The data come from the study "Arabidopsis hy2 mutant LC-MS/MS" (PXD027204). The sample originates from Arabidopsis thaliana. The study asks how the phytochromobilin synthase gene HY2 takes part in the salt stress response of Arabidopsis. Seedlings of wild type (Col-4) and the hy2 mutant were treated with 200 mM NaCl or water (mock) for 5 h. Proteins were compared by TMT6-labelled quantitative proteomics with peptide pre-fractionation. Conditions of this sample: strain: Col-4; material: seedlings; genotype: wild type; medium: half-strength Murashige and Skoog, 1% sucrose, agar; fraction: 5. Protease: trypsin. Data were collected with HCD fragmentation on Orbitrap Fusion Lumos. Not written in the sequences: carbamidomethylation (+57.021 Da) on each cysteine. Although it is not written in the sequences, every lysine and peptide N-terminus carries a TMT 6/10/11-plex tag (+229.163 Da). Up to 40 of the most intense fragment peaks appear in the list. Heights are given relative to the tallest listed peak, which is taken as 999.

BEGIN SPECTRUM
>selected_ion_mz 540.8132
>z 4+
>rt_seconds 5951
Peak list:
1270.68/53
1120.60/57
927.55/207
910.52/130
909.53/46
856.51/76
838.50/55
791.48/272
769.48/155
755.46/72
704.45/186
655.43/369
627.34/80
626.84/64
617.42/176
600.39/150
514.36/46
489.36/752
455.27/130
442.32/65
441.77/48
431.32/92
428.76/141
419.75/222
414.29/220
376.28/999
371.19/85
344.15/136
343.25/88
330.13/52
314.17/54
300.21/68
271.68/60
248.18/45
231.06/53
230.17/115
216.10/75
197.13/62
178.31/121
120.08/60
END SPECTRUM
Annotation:
376.28	y1
489.36	y2
655.43	b4
791.48	y5
414.29	b2
927.55	b7
704.45	y4
617.42	y3
769.48	b5
600.39	y3-NH3
344.15	internal IDD
910.52	b7-NH3
230.17	tag ion
343.25	b1
856.51	b6
216.10	internal SQ
1120.60	y8
838.50	b6-H2O
231.06	internal DD
1270.68	b10
330.13	internal DDV
909.53	b7-H2O
514.36	a3
Suggested sequence: IAQLNSAIDDVSSQLK
Estimated probability: 99%
Share of listed intensity explained: 75%; Cleavages seen: 13 of 15; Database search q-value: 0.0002; Precursor neutral mass: 2159.224 Da